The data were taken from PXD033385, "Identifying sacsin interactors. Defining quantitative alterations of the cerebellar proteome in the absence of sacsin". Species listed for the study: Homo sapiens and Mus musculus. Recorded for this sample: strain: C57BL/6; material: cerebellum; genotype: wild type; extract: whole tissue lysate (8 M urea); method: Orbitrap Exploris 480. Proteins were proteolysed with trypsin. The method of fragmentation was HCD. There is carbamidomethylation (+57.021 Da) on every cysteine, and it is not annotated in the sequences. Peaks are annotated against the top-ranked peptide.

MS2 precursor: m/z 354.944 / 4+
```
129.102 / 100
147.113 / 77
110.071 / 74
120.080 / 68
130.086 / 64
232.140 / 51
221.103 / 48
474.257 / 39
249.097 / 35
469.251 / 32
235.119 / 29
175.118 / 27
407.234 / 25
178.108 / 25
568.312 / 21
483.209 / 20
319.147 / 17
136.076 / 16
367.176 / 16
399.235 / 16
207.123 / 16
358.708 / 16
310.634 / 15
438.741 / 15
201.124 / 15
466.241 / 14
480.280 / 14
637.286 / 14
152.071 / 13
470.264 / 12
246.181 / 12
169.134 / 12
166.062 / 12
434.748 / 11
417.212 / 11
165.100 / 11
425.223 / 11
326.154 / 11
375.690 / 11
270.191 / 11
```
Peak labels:
175.118	y1+
232.140	y2+
165.100	y3++
469.251	y5+
637.286	b5+
319.147	b5++
375.690	b6++
425.223	b7++
310.634	b5-NH3++
367.176	b6-NH3++
466.241	b8-NH3++
110.071	imm H
Peptide call: KNCPHIVVGT[Dehydrated]PGR
Posterior probability: 0.85
Runners-up: none
Calculated mass: 1415.7456 Da; Share of listed intensity explained: 28%; Backbone bonds with an ion: 7 of 12